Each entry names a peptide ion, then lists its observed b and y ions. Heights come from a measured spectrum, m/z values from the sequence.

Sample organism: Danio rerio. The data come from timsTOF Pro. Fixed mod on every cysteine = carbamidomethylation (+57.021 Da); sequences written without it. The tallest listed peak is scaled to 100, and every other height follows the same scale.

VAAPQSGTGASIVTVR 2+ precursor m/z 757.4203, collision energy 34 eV
375.2350 = 100 y3
474.3035 = 12 y4
554.2933 = 34 b6
587.3875 = 40 y5
611.3148 = 32 b7
674.4196 = 30 y6
745.4567 = 8 y7
769.3839 = 30 b9
802.4781 = 21 y8
840.4210 = 26 b10
903.5258 = 27 y9
960.5473 = 19 y10
1047.5793 = 8 y11
1272.6907 = 8 y13

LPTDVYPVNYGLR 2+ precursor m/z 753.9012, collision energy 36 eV
211.1441 = 50 b2
312.1918 = 43 b3
345.2245 = 24 y3
427.2187 = 66 b4
508.2878 = 49 y4
526.2872 = 48 b5
622.3307 = 42 y5
689.3505 = 72 b6
721.3992 = 18 y6
786.4033 = 18 b7
818.4519 = 100 y7
981.5153 = 72 y8
999.5146 = 24 b9
1080.5836 = 10 y9
1195.6106 = 8 y10
1296.6583 = 9 y11
1393.7111 = 28 y12

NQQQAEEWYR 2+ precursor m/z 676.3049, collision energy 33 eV
243.1088 = 32 b2
338.1823 = 33 y2
371.1674 = 19 b3
499.2260 = 43 b4
524.2616 = 75 y3
570.2631 = 26 b5
653.3042 = 24 y4
699.3057 = 17 b6
782.3468 = 50 y5
828.3483 = 19 b7
853.3839 = 100 y6
981.4424 = 53 y7
1109.5011 = 32 y8

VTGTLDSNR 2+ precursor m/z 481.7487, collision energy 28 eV
258.1448 = 15 b3
289.1619 = 8 y2
376.1939 = 35 y3
472.2766 = 8 b5
491.2209 = 39 y4
587.3035 = 9 b6
604.3049 = 44 y5
705.3526 = 14 y6
762.3741 = 100 y7
788.3785 = 2 b8
863.4218 = 52 y8

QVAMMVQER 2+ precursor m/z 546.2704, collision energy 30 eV
228.1343 = 6 b2
299.1714 = 12 b3
304.1616 = 12 y2
430.2119 = 4 b4
432.2201 = 31 y3
531.2885 = 62 y4
561.2524 = 5 b5
660.3207 = 2 b6
662.3290 = 87 y5
793.3695 = 26 y6
864.4066 = 100 y7
963.4750 = 10 y8

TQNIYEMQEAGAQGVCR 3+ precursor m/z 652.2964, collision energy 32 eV
217.6126 = 2 y3^2
230.1135 = 3 b2
310.1527 = 3 y5^2
335.1496 = 11 y2
344.1565 = 19 b3
345.6712 = 4 y6^2
374.1819 = 4 y7^2
409.7005 = 3 y8^2
434.2180 = 7 y3
457.2405 = 30 b4
474.2218 = 2 y9^2
491.2395 = 63 y4
538.2511 = 5 y10^2
603.7714 = 2 y11^2
619.2980 = 36 y5
620.3038 = 22 b5
668.2927 = 2 y12^2
690.3351 = 17 y6
747.3566 = 100 y7
749.3464 = 36 b6
749.8243 = 2 y13^2
806.3663 = 1 y14^2
818.3937 = 45 y8
863.3878 = 1 y15^2
880.3869 = 11 b7
947.4363 = 30 y9
1008.4455 = 7 b8
1075.4949 = 6 y10
1137.4882 = 4 b9
1206.5354 = 3 y11
1208.5253 = 1 b10
1265.5466 = 1 b11
1335.5780 = 1 y12
1336.5837 = 1 b12
1498.6414 = 1 y13

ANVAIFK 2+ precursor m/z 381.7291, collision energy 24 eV
285.1557 = 35 b3
294.1812 = 100 y2
407.2653 = 30 y3
478.3024 = 70 y4
577.3708 = 29 y5
691.4138 = 13 y6

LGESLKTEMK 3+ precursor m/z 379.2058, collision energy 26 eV
278.1533 = 72 y2
300.1554 = 15 b3
318.6729 = 100 y5^2
375.2149 = 63 y6^2
387.1874 = 48 b4
407.1959 = 55 y3
418.7310 = 61 y7^2
483.2522 = 88 y8^2
500.2715 = 11 b5
508.2436 = 95 y4
511.7630 = 44 y9^2
636.3385 = 95 y5
749.4226 = 11 y6
836.4546 = 79 y7

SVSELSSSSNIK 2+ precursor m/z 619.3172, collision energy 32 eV
260.1969 = 14 y2
274.1397 = 30 b3
374.2398 = 18 y3
403.1823 = 23 b4
461.2718 = 13 y4
516.2664 = 19 b5
548.3038 = 28 y5
603.2985 = 14 b6
635.3359 = 62 y6
690.3304 = 16 b7
722.3679 = 39 y7
835.4520 = 100 y8
964.4946 = 21 y9
1051.5266 = 50 y10

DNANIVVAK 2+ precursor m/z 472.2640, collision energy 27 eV
218.1499 = 47 y2
230.0771 = 26 b2
301.1143 = 38 b3
317.2183 = 62 y3
415.1572 = 46 b4
416.2867 = 86 y4
528.2413 = 6 b5
529.3708 = 95 y5
627.3097 = 23 b6
643.4138 = 93 y6
714.4509 = 100 y7
828.4938 = 23 y8

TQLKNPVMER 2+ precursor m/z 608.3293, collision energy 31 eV
230.1135 = 37 b2
304.1616 = 33 y2
343.1976 = 65 b3
435.2020 = 29 y3
471.2926 = 35 b4
534.2704 = 48 y4
585.3355 = 48 b5
631.3232 = 100 y5
745.3661 = 96 y6
781.4567 = 28 b7
873.4611 = 47 y7
912.4971 = 20 b8
986.5452 = 35 y8
1041.5398 = 6 b9
1114.6038 = 8 y9

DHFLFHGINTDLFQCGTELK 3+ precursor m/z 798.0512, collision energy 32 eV
253.0931 = 86 b2
260.1969 = 50 y2
389.2395 = 8 y3
399.1901 = 10 b6^2
400.1616 = 48 b3
418.2025 = 42 y7^2
427.7008 = 40 b7^2
484.2429 = 20 b8^2
490.2871 = 53 y4
547.3086 = 64 y5
548.2788 = 55 y9^2
649.3016 = 55 b11^2
660.3140 = 30 b5
705.8437 = 50 b12^2
707.3392 = 35 y6
779.3779 = 10 b13^2
797.3729 = 18 b6
798.3903 = 100 y14^2
835.3978 = 58 y7
843.4072 = 64 b14^2
923.4225 = 59 b15^2
940.4540 = 36 y16^2
951.9332 = 37 b16^2
967.4785 = 8 b8
982.4662 = 31 y8
996.9960 = 22 y17^2
1066.9784 = 30 b18^2
1070.5303 = 8 y18^2
1081.5214 = 26 b9
1095.5503 = 10 y9
1210.5773 = 9 y10
1410.6801 = 8 b12
1425.6678 = 30 y12

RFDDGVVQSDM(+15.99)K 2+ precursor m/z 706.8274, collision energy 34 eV
294.1482 = 25 y2
304.1768 = 5 b2
409.1751 = 24 y3
419.2037 = 28 b3
496.2072 = 11 y4
534.2307 = 55 b4
591.2521 = 13 b5
624.2657 = 18 y5
690.3206 = 54 b6
723.3342 = 24 y6
789.3890 = 100 b7
822.4026 = 5 y7
879.4241 = 12 y8
917.4476 = 17 b8
994.4510 = 5 y9
1119.5065 = 10 b10
1256.5464 = 6 y11

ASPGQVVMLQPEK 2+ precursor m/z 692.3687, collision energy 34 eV
276.1554 = 27 y2
313.1506 = 26 b4
373.2082 = 100 y3
441.2092 = 17 b5
501.2668 = 33 y4
540.2776 = 7 b6
614.3508 = 42 y5
639.3461 = 23 b7
745.3913 = 29 y6
770.3865 = 13 b8
844.4597 = 67 y7
883.4706 = 12 b9
943.5281 = 19 y8
1011.5292 = 12 b10
1071.5867 = 29 y9
1108.5819 = 22 b11
1128.6082 = 20 y10
1225.6609 = 6 y11